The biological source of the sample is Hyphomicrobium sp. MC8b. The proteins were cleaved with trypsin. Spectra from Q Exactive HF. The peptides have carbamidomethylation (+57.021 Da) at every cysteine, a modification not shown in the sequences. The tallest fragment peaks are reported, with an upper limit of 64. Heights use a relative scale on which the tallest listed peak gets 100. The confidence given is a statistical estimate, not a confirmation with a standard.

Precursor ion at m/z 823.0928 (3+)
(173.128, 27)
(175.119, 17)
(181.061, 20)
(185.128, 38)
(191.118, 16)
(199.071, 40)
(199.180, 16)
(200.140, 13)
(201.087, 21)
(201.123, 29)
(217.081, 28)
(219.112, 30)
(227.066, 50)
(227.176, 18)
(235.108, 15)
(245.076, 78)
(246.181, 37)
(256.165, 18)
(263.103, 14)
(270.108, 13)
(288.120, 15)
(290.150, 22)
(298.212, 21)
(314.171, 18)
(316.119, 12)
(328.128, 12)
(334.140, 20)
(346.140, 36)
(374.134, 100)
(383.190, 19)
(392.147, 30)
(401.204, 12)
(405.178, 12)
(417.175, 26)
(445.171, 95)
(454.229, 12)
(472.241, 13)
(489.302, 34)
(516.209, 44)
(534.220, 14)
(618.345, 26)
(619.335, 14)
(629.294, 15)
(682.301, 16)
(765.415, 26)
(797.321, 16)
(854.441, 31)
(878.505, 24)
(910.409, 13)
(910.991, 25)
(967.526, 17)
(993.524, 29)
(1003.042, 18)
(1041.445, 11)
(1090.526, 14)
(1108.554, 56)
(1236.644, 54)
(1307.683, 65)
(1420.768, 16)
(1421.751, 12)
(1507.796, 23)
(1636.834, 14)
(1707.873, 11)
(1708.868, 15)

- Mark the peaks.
  y2: 246.181
y3++: 173.128
y5: 489.302
y6: 618.345
y7: 765.415
y8: 878.505
y9: 993.524
y10: 1108.554
y11: 1236.644
y12: 1307.683
y13: 1420.768
y14: 1507.796
y15: 1636.834
y16: 1707.873
y16++: 854.441
y17++: 910.991
y18++: 967.526
y19++: 1003.042
b2: 245.076
b3: 392.147
b5: 534.220
b2-H2O: 227.066
b3-H2O: 374.134
b4-H2O: 445.171
b5-H2O: 516.209
b6-H2O: 629.294
a2: 217.081
internal-AL: 185.128
internal-FA-CO: 191.118
internal-LL-CO: 199.180
internal-AK: 200.140
internal-AE: 201.087
internal-SL: 201.123
internal-FA: 219.112
internal-LL: 227.176
internal-DF-CO: 235.108
internal-AAL: 256.165
internal-DF: 263.103
internal-AES-H2O: 270.108
internal-AES: 288.120
internal-FAA: 290.150
internal-ALL: 298.212
internal-LAE: 314.171
internal-DFA: 334.140
internal-LAES: 401.204
internal-DFAA: 405.178
internal-KDDL: 472.241
y16 isotope: 1708.868

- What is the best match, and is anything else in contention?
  {"EDFAALLAESLAKDDLFEGSVVK": "99%"}

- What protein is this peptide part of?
  30S ribosomal protein S1 (SAMN04488557_0384, A0A1I7MV01, Hyphomicrobium facile), residues 15 to 37; it is shared, with other genes numbering 1.